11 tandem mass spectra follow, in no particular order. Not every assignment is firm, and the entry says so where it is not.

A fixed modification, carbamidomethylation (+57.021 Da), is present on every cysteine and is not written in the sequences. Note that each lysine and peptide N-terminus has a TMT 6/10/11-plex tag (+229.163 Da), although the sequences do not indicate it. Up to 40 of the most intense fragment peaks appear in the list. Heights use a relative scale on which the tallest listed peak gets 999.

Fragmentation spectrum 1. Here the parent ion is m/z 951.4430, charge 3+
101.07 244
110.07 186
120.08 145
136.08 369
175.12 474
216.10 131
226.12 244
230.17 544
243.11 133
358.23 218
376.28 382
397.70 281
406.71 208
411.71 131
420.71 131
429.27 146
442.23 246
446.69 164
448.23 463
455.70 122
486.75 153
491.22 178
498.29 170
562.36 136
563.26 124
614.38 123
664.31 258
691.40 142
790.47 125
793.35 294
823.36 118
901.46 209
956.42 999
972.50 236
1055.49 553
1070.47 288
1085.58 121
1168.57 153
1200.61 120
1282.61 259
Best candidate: QAS(+79.97)SGTSAALDGSQNLVYETDCLR
P(correct): 0.85
Other possibilities: QASS(+79.97)GTSAALDGSQNLVYETDCLR - 0.10
Chemical formula: C111[13C]4H188N32[15N]O47PS | Matched intensity: 68% | Cleavages seen: 12 of 23 | Observed mass: 2851.307 Da | Residues whose order the peaks leave open: S3-A9, L10-Q14, C22-L23
Assignments for the first candidate:
956.42  y7
1055.49  y8
230.17  whole tag
175.12  y1
448.23  y3
136.08  Y immonium
793.35  y6
1070.47  b9
1282.61  y10
664.31  y5
101.07  Q immonium
972.50  b9-H3PO4
358.23  b1
901.46  b8-H3PO4
498.29  b3-H3PO4
1168.57  y9
429.27  b2
243.11  internal-QN
216.10  internal-SQ
563.26  y4
1085.58  b10-H3PO4
1200.61  b11-H3PO4
823.36  b6-H2O

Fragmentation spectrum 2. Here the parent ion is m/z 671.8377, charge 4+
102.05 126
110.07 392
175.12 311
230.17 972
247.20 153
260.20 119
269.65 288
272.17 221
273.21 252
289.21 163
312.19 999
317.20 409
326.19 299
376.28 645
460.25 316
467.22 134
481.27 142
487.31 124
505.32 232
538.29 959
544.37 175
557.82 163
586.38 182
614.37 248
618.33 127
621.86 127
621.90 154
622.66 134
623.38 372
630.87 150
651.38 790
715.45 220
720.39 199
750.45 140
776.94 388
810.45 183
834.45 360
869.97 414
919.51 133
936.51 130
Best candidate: HGGGIVADLS(+79.97)QQS(+79.97)LKDGVER
P(correct): 0.90
Other possibilities: none in contention
Chemical formula: C102[13C]8H186N30[15N]2O41P2 | Matched intensity: 47% | Cleavages seen: 7 of 19 | Observed mass: 2683.322 Da | Residues whose order the peaks leave open: H1-G3, A7-D8, L9-D16, G17-E19
Assignments:
230.17  whole tag
538.29  b4
651.38  b5
110.07  H immonium
623.38  a5
460.25  y4
175.12  y1
326.19  b5²⁺
269.65  b4²⁺
586.38  internal-LKD
557.82  y8-H3PO4²⁺
481.27  b3
750.45  b6
936.51  b8
621.86  y9-H3PO4²⁺
102.05  E immonium

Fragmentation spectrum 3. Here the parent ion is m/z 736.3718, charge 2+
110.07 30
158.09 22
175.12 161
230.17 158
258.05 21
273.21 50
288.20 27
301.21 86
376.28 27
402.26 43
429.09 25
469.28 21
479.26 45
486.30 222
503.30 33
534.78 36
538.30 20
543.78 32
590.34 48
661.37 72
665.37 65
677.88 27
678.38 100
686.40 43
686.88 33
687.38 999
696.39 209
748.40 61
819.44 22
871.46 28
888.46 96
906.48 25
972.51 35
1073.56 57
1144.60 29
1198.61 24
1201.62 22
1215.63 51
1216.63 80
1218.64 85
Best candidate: ATTSASAS(+79.97)PTLR
P(correct): 0.99
Other possibilities: none in contention
Chemical formula: C55[13C]4H104N16[15N]O24P | Matched intensity: 69% | Cleavages seen: 10 of 11 | Observed mass: 1470.729 Da | Residues whose order the peaks leave open: P9-T10
Assignments:
687.38  precursor-H3PO4²⁺
486.30  y4
175.12  y1
230.17  whole tag
888.46  b8-H3PO4
301.21  b1
661.37  b5
748.40  b6
1073.56  y11-H3PO4
273.21  a1
590.34  b4
402.26  b2
972.51  y10-H3PO4
503.30  b3
871.46  y9-H3PO4
288.20  y2
819.44  b7
158.09  y1-NH3
469.28  y4-NH3

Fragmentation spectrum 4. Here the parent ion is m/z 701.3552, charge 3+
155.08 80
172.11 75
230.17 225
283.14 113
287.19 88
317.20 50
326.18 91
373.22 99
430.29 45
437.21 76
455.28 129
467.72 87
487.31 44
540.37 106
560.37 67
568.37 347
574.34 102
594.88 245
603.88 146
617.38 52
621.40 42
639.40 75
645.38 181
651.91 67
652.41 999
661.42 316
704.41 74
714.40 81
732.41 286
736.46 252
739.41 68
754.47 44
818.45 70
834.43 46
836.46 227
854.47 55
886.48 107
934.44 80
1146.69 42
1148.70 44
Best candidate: SIGSASPGPGQPPLSS(+79.97)PTR
P(correct): 0.80
Other possibilities: SIGSASPGPGQPPLS(+79.97)SPTR - 0.20
Observed mass: 2101.044 Da
Assignments for the first candidate:
732.41  b6
836.46  y8-H3PO4
230.17  whole tag
645.38  b5
283.14  internal-PGQ
886.48  b8
574.34  b4
373.22  y3
467.72  y8²⁺
714.40  b6-H2O
934.44  y8
437.21  internal-PGPGQ
704.41  a6
739.41  y7-H3PO4
617.38  a5
317.20  b1
430.29  b2
487.31  b3

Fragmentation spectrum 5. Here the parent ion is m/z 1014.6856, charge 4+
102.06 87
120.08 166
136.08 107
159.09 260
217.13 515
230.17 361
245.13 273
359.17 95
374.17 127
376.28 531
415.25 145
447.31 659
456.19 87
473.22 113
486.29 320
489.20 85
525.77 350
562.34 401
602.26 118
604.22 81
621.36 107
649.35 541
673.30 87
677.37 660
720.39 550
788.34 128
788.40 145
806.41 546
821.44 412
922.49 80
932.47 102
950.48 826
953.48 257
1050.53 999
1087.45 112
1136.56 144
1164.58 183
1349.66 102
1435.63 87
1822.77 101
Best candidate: GQAYATEWS(+79.97)DDESGNPFGGNEANGGANPFEDDAK
P(correct): 0.80
Other possibilities: GQAYATEWSDDES(+79.97)GNPFGGNEANGGANPFEDDAK - 0.15
Observed mass: 4054.713 Da
Assignments for the first candidate:
1050.53  y7
950.48  b7
677.37  y4
447.31  y2
720.39  b5
806.41  y5
649.35  b4
376.28  y1
217.13  internal-PF-CO
821.44  b6
562.34  y3
230.17  whole tag
525.77  y7²⁺
486.29  b3
245.13  internal-PF
159.09  W immonium
953.48  y6
1164.58  y8
120.08  F immonium
415.25  b2
788.40  y5-H2O
1136.56  b8
374.17  internal-PFE
602.26  internal-PFGGNE
473.22  internal-PFGGN
136.08  Y immonium
621.36  a4
932.47  b7-H2O
1349.66  y11
1822.77  b15-H3PO4
359.17  internal-NPF
1435.63  b11-H3PO4
102.06  E immonium
489.20  internal-PFED
604.22  internal-PFEDD
922.49  a7

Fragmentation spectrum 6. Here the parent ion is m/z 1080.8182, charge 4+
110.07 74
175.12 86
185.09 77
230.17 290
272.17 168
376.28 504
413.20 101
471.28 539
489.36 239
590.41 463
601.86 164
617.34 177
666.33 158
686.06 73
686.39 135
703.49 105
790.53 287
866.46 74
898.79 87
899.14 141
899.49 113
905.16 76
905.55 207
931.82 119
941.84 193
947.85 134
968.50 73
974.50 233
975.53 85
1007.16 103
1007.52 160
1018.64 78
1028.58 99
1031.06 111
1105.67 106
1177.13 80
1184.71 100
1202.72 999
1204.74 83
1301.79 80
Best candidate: TAS(+79.97)PSPLRPDVPAEKS(+79.97)PEENAVQVPSLDSLTLK
P(correct): 0.65
Other possibilities: T(+79.97)ASPSPLRPDVPAEKS(+79.97)PEENAVQVPSLDSLTLK - 0.15; TASPS(+79.97)PLRPDVPAEKS(+79.97)PEENAVQVPSLDSLTLK - 0.10
Observed mass: 4319.244 Da
Assignments for the first candidate:
1202.72  y9
471.28  b3-H3PO4
376.28  y1
590.41  y3
230.17  whole tag
790.53  y5
489.36  y2
905.55  y6
617.34  b10-H3PO4²⁺
601.86  y9²⁺
666.33  b10²⁺
1105.67  y8
703.49  y4
1007.16  b23³⁺
413.20  internal-PSLD
1184.71  y9-H2O
1301.79  y10
1018.64  y7
185.09  internal-PS

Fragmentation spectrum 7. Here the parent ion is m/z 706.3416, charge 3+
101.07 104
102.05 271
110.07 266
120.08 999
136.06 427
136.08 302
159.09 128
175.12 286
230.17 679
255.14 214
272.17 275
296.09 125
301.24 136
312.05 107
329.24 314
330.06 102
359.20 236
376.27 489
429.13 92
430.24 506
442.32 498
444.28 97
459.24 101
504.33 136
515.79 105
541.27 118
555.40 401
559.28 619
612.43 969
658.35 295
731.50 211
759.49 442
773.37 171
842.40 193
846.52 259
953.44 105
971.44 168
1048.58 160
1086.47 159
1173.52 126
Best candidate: VLLGFSSDES(+79.97)DVEASPR
P(correct): 0.99
Other possibilities: none in contention
Chemical formula: C85[13C]4H143N21[15N]O35P | Matched intensity: 75% | Cleavages seen: 14 of 16 | Observed mass: 2116.003 Da | Residues whose order the peaks leave open: S7-D8, E9-S10
Assignments:
120.08  F immonium
612.43  b4
230.17  whole tag
559.28  y5
430.24  y4
442.32  b2
759.49  b5
555.40  b3
329.24  b1
658.35  y6
175.12  y1
272.17  y2
102.05  E immonium
846.52  b6
359.20  y3
255.14  y2-NH3
731.50  a5
842.40  y8-H3PO4
773.37  y7
971.44  y9-H3PO4
1048.58  b8
1086.47  y10-H3PO4
301.24  a1
541.27  y5-H2O

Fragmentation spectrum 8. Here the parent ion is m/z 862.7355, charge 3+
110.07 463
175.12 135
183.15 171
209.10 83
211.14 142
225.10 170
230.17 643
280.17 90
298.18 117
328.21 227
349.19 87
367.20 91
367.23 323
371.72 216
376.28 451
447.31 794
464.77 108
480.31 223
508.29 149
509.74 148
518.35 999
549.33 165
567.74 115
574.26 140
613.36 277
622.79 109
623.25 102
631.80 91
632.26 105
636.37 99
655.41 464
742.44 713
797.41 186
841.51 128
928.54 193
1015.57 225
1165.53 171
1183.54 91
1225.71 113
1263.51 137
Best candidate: HLS(+79.97)STS(+79.97)DDEPLSSVSHAAK
P(correct): 0.35
Other possibilities: HLSS(+79.97)TS(+79.97)DDEPLSSVSHAAK - 0.30; HLSST(+79.97)S(+79.97)DDEPLSSVSHAAK - 0.10; HLS(+79.97)ST(+79.97)SDDEPLSSVSHAAK - 0.10; something unlisted - 0.15
Observed mass: 2585.185 Da
Assignments for the first candidate:
518.35  y3
447.31  y2
742.44  y5
230.17  whole tag
655.41  y4
110.07  H immonium
376.28  y1
367.23  b1
613.36  y10²⁺
328.21  y4²⁺
1015.57  y8
480.31  b2
371.72  y5²⁺
928.54  y7
183.15  internal-PL-CO
225.10  internal-SH
549.33  b3-H3PO4
508.29  y8²⁺
211.14  internal-PL
1263.51  b9-H3PO4
841.51  y6
298.18  internal-PLS
567.74  b8-H3PO4²⁺
1225.71  y10
464.77  y7²⁺
632.26  b9-H3PO4²⁺
636.37  b4-H3PO4
280.17  internal-PLS-H2O
209.10  internal-HA

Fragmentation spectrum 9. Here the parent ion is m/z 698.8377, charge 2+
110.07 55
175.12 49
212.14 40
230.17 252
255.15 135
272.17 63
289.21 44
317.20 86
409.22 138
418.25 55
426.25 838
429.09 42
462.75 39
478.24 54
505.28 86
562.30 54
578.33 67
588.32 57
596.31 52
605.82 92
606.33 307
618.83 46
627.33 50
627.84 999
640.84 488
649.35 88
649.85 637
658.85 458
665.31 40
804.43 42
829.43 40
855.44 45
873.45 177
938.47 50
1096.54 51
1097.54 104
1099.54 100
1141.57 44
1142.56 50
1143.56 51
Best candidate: STSTPTS(+79.97)PGPR
P(correct): 0.98
Other possibilities: none in contention
Chemical formula: C52[13C]4H95N15[15N]O23P | Matched intensity: 50% | Cleavages seen: 8 of 10 | Observed mass: 1395.661 Da | Residues whose order the peaks leave open: P5-T6, P8-G9
Assignments:
426.25  y4
649.85  precursor-H3PO4²⁺
606.33  b4
230.17  whole tag
873.45  b7-H3PO4
409.22  y4-NH3
255.15  y2-NH3
505.28  b3
317.20  b1
578.33  a4
272.17  y2
588.32  b4-H2O
418.25  b2
596.31  y6-H3PO4
175.12  y1
289.21  a1
804.43  b6

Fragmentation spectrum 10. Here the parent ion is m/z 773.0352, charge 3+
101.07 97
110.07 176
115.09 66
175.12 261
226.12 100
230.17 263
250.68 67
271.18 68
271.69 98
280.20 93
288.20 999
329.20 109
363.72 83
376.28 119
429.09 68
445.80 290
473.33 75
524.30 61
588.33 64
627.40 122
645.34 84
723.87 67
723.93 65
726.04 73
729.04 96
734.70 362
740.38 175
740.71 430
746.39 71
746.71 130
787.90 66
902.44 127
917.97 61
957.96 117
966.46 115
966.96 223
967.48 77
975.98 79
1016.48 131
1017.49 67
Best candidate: RRDS(+79.97)TTFQNQENQDLR
P(correct): 0.90
Other possibilities: none in contention
Chemical formula: C88[13C]4H151N31[15N]O36P | Matched intensity: 56% | Cleavages seen: 7 of 15 | Observed mass: 2316.084 Da | Residues whose order the peaks leave open: R1-R2, S4-Q8, Q10-E11, N12-D14
Assignments:
288.20  y2
740.71  precursor-H3PO4³⁺ isotope
230.17  whole tag
175.12  y1
966.96  b14-H3PO4²⁺ isotope
740.38  precursor-H3PO4³⁺
1016.48  y8
902.44  y7
966.46  b14-H3PO4²⁺
329.20  b3²⁺
271.69  b2²⁺
101.07  Q immonium
645.34  y5
363.72  b4-H3PO4²⁺
271.18  y2-NH3
787.90  b11-H3PO4²⁺

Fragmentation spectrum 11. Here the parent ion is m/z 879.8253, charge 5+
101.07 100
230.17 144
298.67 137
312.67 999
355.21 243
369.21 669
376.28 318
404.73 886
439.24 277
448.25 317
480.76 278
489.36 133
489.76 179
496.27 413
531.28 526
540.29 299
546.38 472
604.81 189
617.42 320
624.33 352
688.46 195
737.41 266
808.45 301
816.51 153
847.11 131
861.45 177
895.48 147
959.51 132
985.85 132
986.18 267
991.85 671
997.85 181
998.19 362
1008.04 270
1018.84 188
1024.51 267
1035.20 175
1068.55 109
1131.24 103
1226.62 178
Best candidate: EHQLAST(+79.97)TEPASSS(+79.97)RPPSQPPVPRPEHCEGAAAGLK
P(correct): 0.10
Other possibilities: EHQLAST(+79.97)TEPASS(+79.97)SRPPSQPPVPRPEHCEGAAAGLK - 0.10; EHQLAST(+79.97)TEPAS(+79.97)SSRPPSQPPVPRPEHCEGAAAGLK - 0.10; EHQLAST(+79.97)TEPASSSRPPS(+79.97)QPPVPRPEHCEGAAAGLK - 0.10; something unlisted - 0.60
Observed mass: 4394.090 Da
Assignments for the first candidate:
312.67  b3²⁺
404.73  b5²⁺
369.21  b4²⁺
546.38  y3
496.27  b2
624.33  b3
617.42  y4
376.28  y1
448.25  b6²⁺
808.45  b5
540.29  b8-H3PO4²⁺
439.24  b6-H2O²⁺
1008.04  y17²⁺
737.41  b4
688.46  y5
604.81  b9-H3PO4²⁺
489.76  b7-H3PO4²⁺
861.45  y14²⁺
816.51  y7
895.48  b6
230.17  whole tag
489.36  y2
959.51  y16²⁺
101.07  Q immonium

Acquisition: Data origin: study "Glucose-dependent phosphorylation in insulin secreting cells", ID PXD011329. The sample was taken from Rattus norvegicus. Peptides were produced with trypsin as the protease. The mass spectrometer was LTQ Orbitrap Elite.